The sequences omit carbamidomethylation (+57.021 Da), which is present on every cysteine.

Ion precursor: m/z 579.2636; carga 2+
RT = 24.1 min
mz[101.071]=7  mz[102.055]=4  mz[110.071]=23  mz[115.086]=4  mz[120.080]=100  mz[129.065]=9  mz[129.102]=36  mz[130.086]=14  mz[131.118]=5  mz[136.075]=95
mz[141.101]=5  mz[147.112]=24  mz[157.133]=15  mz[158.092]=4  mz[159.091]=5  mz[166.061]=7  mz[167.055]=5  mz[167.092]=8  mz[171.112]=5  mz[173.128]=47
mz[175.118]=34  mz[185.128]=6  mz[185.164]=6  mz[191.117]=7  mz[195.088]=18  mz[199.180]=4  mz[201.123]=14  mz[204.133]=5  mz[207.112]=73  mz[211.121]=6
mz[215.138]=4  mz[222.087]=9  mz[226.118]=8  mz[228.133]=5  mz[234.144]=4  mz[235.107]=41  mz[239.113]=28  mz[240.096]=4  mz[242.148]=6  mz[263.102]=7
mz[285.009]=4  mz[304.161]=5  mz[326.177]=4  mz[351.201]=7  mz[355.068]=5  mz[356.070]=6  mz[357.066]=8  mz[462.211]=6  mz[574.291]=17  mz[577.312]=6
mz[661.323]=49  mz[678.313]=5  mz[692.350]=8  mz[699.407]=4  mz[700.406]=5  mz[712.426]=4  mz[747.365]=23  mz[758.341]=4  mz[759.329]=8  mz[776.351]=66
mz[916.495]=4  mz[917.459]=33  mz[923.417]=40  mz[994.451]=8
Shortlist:
- YAFN(deam)SGNVER	very strong
Modifications: deamidation on N4 | Molecular formula: C50H72N14O18 | Monoisotopic mass: 1156.5149 Da | Precursor mass error: -1.9 ppm | Bonds covered: 7 of 9 | Order not shown by the fragments: G6-V8
Annotation:
- imm(F), 120.080
- imm(Y), 136.075
- a2, 207.112
- y7, 776.351
- y6, 661.323
- b2, 235.107
- y8, 923.417
- y1, 175.118
- y5, 574.291
- y9, 994.451
- y7-NH3, 759.329
- int FN(deam), 263.102
- y8²⁺, 462.211
- y2, 304.161
- y1-NH3, 158.092
- imm(E), 102.055
- y7-H2O, 758.341

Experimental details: Sample source (organism): Homo sapiens. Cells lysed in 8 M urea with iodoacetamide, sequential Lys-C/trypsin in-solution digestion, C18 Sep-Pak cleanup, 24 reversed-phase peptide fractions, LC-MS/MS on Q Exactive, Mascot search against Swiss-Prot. Sample conditions: run type: fraction series; strain: HCCLM3; material: cells; health: hepatocellular carcinoma; method: Q Exactive, data-dependent LC-MS/MS. Fragmentation method: HCD.